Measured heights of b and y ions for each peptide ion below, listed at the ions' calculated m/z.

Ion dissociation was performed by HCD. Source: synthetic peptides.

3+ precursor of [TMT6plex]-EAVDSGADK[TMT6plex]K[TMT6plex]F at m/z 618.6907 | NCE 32
359.213 12 b1
430.250 9 b2
440.805 70 y3^2
498.318 4 y4^2
523.344 5 y2
529.318 8 b3
533.837 3 y5^2
562.347 4 y6^2
605.863 100 y7^2
644.345 51 b4
663.377 11 y8^2
666.364 5 b9^2
712.911 9 y9^2
731.377 2 b5
748.430 29 y10^2
788.399 3 b6
859.436 2 b7
974.463 35 b8

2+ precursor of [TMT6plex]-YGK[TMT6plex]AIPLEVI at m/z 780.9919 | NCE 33
132.102 2 y1
231.170 3 y2
360.213 1 y3
393.234 3 b1
496.321 61 b5^2
544.847 4 b6^2
570.350 11 y5
601.389 24 b7^2
665.910 100 b8^2
715.445 52 b9^2
807.513 2 b3
878.550 9 b4
991.634 19 b5
1168.750 1 y9
1201.771 1 b7
1330.813 2 b8

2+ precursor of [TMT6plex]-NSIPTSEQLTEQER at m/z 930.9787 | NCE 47
175.119 38 y1
304.162 6 y2
344.213 90 b1
431.245 100 b2
544.329 29 b3
561.263 4 y4
662.310 3 y5
742.430 2 b5
775.394 2 y6
829.462 2 b6
903.453 3 y7
958.504 2 b7
1119.528 1 y9
1317.628 3 y11

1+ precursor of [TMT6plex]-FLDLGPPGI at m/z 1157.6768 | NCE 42
189.123 1 y2
286.176 23 y3
377.239 40 b1
383.229 13 y4
490.323 15 b2
605.350 100 b3
718.434 6 b4
775.455 6 b5